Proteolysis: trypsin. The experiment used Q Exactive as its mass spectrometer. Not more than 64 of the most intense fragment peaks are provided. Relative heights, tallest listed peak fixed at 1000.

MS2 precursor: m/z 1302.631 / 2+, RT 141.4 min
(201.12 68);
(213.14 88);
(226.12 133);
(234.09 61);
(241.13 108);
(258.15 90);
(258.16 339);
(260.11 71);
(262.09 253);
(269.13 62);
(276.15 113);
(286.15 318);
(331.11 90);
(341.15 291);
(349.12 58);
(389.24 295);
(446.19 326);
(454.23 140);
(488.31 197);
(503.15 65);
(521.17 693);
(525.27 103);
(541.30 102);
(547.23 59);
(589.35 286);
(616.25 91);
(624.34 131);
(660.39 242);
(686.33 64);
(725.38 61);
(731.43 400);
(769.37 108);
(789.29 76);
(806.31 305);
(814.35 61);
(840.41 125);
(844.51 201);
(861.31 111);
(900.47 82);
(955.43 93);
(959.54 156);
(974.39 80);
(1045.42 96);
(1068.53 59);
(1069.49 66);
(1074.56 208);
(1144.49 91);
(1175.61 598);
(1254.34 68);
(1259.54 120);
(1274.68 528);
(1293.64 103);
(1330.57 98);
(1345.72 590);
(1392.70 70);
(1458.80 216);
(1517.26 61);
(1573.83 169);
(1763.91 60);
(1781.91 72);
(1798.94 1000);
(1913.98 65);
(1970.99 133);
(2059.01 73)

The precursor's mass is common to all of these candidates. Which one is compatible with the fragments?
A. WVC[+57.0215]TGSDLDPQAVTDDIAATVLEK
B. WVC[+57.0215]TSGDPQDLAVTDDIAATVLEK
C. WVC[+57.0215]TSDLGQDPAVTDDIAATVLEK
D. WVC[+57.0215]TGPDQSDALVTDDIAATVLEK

It's B: WVC[+57.0215]TSGDPQDLAVTDDIAATVLEK. Matched ions (b and y): 20 for A, 23 for B, 18 for C and 17 for D.

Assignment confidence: high, 99%
Explained peaks: 276.15 (y2), 389.24 (y3), 488.31 (y4), 589.35 (y5), 660.39 (y6), 731.43 (y7), 844.51 (y8), 959.54 (y9), 1074.56 (y10), 1175.61 (y11), 1274.68 (y12), 1345.72 (y13), 1458.80 (y14), 1573.83 (y15), 1798.94 (y17), 1913.98 (y18), 1970.99 (y19), 286.15 (b2), 446.19 (b3), 547.23 (b4), 806.31 (b7), 1259.54 (b11), 1330.57 (b12), 258.15 (y2-H2O), 1781.91 (y17-NH3), 616.25 (b5-H2O), 258.16 (a2), 201.12 (int. VT), 226.12 (int. PQ), 234.09 (int. C[+57.0215]T-CO), 260.11 (int. VC[+57.0215]), 262.09 (int. C[+57.0215]T), 331.11 (int. C[+57.0215]TS-H2O), 341.15 (int. DPQ), 349.12 (int. C[+57.0215]TS), 454.23 (int. PQDL), 525.27 (int. PQDLA), 624.34 (int. PQDLAV)